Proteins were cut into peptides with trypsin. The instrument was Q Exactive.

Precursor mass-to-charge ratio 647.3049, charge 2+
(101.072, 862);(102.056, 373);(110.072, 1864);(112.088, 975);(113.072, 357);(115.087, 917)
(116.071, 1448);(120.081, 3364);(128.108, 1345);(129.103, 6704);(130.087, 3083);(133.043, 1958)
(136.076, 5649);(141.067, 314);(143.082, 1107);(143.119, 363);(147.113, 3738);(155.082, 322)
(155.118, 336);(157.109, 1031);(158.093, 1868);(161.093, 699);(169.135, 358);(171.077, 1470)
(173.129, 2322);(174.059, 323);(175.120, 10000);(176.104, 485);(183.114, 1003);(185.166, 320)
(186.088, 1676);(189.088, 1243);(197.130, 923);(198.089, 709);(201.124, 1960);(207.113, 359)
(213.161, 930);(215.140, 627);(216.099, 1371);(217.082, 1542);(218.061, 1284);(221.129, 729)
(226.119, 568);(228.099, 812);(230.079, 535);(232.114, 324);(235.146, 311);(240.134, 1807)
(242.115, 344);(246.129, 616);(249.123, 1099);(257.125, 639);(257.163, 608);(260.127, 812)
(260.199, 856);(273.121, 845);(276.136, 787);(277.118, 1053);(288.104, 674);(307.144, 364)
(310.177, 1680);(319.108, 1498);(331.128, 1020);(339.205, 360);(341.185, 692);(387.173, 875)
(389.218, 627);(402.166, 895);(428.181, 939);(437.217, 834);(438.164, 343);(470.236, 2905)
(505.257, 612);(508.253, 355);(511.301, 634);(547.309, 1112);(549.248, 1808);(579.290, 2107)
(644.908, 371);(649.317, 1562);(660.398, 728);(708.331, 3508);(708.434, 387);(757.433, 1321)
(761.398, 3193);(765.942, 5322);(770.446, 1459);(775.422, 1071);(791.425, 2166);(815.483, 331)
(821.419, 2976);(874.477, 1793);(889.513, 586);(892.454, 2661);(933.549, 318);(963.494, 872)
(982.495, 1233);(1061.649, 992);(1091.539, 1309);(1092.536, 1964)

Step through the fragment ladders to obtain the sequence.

The precursor's neutral mass is 1292.595 Da, given m/z 647.3049 and charge 2+.

y series read C-terminus first; origin at water plus a proton (19.018):
y1 175.120: +156.102 = R
y3 437.217: +262.097 = maybe D + F, or M + M; order not shown
y4 508.253: +71.036 = A
y5 579.290: +71.037 = A
y6 708.331: +129.041 = E
y7 821.419: +113.088 = L/I
y8 892.454: +71.035 = A
y9 963.494: +71.040 = A
From the final y ion to the whole peptide (MH+): 330.11 = a stretch of undetermined residues

b fragments, read from the N-terminus, starting with one proton (1.007):
b2 217.082: +216.075 = maybe D + T, or E + S; order not shown
b3 331.128: +114.046 = N
b4 402.166: +71.038 = A

Partial sequence: <gap 216.075>NAALEAA<gap 262.097>R. L is written for L/I.

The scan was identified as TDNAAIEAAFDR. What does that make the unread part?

The gap of 216.075 is TD, calculated 216.075.
The gap of 262.097 is FD, calculated 262.095.
Calculated mass 1292.600 Da; observed 1292.595 Da.

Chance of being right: 99%
Peaks accounted for:
immonium E 102.056
immonium R-NH3 112.088
immonium F 120.081
y(1)-H2O 157.109
y(1)-NH3 158.093
y(1) 175.120
a(2) 189.088
b(2) 217.082
NAA internal 257.125
y(2)-NH3 273.121
b(3) 331.128
b(4) 402.166
y(3) 437.217
y(4) 508.253
y(5) 579.290
y(6) 708.331
y(7) 821.419
y(8) 892.454
y(9) 963.494